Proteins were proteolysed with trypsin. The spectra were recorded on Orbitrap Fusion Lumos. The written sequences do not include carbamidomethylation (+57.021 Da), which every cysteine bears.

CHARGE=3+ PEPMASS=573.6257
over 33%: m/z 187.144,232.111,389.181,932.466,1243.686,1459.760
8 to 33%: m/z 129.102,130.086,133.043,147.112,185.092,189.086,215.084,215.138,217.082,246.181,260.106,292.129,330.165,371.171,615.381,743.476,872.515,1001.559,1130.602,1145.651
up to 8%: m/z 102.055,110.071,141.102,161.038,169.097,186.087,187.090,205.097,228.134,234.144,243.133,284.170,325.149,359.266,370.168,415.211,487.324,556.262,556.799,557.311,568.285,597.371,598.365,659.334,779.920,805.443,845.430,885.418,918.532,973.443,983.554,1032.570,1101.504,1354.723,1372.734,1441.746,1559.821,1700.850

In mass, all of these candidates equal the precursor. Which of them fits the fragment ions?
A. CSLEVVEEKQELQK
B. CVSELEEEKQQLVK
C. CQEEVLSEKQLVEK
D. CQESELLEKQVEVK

Option B. Matched ions (b and y): 3 for A, 14 for B, 2 for C and 3 for D.

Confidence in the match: almost certain, 99%
What each peak is: 102.06 = E immonium | 129.10 = y1-H2O | 130.09 = y1-NH3 | 133.04 = a1 | 147.11 = y1 | 189.09 = int. SE-CO | 215.14 = int. EL-CO | 217.08 = int. SE | 232.11 = a2 | 243.13 = int. EL | 246.18 = y2 | 260.11 = b2 | 330.17 = int. SEL | 359.27 = y3 | 487.32 = y4 | 556.80 = y9-H2O++ | 615.38 = y5 | 743.48 = y6 | 779.92 = y13++ | 872.52 = y7 | 983.55 = y8-H2O | 1001.56 = y8 | 1130.60 = y9 | 1243.69 = y10 | 1354.72 = y11-H2O | 1372.73 = y11 | 1441.75 = y12-H2O | 1459.76 = y12